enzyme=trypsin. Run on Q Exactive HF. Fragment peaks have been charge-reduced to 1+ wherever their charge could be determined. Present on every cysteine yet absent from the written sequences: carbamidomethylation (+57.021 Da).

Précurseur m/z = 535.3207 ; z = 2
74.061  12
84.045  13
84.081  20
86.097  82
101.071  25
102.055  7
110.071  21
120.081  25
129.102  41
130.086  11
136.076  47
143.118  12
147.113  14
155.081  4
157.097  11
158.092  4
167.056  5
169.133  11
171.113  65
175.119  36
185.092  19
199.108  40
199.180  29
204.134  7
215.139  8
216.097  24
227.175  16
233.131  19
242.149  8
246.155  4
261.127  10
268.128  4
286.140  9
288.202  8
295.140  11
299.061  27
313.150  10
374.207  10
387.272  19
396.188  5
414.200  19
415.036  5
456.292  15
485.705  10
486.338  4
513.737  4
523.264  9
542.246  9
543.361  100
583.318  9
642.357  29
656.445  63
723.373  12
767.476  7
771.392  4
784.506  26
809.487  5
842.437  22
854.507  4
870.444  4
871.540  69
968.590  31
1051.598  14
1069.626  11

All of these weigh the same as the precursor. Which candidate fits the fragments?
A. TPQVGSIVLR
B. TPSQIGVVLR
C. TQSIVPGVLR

Answer: B
Compare the matched b and y ions: 6 for A, 12 for B and 4 for C.

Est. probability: 99%
Explained peaks: 175.119 [y1], 288.202 [y2], 387.272 [y3], 486.338 [y4], 543.361 [y5], 656.445 [y6], 784.506 [y7], 871.540 [y8], 968.590 [y9], 199.108 [b2], 286.140 [b3], 414.200 [b4], 158.092 [y1-NH3], 767.476 [y7-NH3], 854.507 [y8-NH3], 268.128 [b3-H2O], 396.188 [b4-H2O], 74.061 [a1], 171.113 [a2], 129.102 [int GV-CO], 157.097 [int GV], 185.092 [int PS], 216.097 [int SQ], 242.149 [int QI], 295.140 [int PSQ-H2O], 313.150 [int PSQ], 84.045 [imm. Q-NH3], 86.097 [imm. L/I], 101.071 [imm. Q]